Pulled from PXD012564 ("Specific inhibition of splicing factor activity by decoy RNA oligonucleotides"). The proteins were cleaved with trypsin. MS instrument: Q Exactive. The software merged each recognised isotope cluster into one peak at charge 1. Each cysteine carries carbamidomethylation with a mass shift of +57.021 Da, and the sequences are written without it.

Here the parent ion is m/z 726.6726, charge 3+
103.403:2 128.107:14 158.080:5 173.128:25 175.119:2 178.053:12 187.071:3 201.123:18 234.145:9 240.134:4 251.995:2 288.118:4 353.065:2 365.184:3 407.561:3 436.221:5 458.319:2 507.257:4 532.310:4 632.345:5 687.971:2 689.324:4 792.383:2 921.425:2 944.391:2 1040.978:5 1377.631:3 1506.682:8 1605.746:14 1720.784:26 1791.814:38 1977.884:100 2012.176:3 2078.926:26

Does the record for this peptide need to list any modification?
None to report.

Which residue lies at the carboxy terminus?
Lysine [K].

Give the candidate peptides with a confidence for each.
VTGEADVEFATHEDAVAAMSK (98%)

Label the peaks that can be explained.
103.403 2 none
128.107 14 none
158.080 5 none
173.128 25 a2
175.119 2 none
178.053 12 none
187.071 3 internal GE
201.123 18 b2
234.145 9 y2
240.134 4 b3-H2O
251.995 2 none
288.118 4 internal TGE
353.065 2 none
365.184 3 y3
407.561 3 none
436.221 5 y4
458.319 2 none
507.257 4 y5
532.310 4 none
632.345 5 none
687.971 2 none
689.324 4 y13++
792.383 2 y8
921.425 2 y9
944.391 2 none
1040.978 5 none
1377.631 3 y13
1506.682 8 y14
1605.746 14 y15
1720.784 26 y16
1791.814 38 y17
1977.884 100 y19
2012.176 3 none
2078.926 26 y20

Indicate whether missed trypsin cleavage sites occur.
Missed cleavages: none.

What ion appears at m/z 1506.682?
Assignment for m/z 1506.682: y14, i.e. the last 14 residues (EFATHEDAVAAMSK), charge 1+.